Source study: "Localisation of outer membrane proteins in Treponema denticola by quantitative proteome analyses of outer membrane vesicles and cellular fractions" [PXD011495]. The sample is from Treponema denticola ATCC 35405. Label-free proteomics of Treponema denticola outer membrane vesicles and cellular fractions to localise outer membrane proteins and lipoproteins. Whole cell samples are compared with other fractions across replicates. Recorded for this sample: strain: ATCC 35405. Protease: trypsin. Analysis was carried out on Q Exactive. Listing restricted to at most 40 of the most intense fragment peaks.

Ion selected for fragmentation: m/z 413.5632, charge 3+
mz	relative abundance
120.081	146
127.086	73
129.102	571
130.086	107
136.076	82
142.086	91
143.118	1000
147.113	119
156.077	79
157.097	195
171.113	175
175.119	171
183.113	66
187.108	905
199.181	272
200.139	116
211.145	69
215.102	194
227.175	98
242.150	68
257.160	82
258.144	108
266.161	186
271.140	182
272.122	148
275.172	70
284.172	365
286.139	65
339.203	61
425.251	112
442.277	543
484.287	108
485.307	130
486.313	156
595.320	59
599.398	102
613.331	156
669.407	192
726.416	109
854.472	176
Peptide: GLDVGAIESIHK
Certainty: very strong, 99%
Molecular formula: C54H91N15O18
Precursor error: +0.9 ppm
Matched intensity: 46%
Bond coverage: 8 of 11
Source protein: ABC transporter, ATP-binding protein (TDE_1949, Q73LB6)
Organism: Treponema denticola
Residues whose order the peaks leave open: G1-L2, G5-A6, S9-I10
Identified fragments:
  129.102 y1-H2O
  130.086 y1-NH3
  143.118 a2
  147.113 y1
  171.113 b2
  242.150 internal GAI
  258.144 a3
  266.161 y2-H2O
  272.122 internal DVG
  284.172 y2
  286.139 b3
  484.287 y4
  595.320 y5-H2O
  613.331 y5
  726.416 y6
  854.472 y8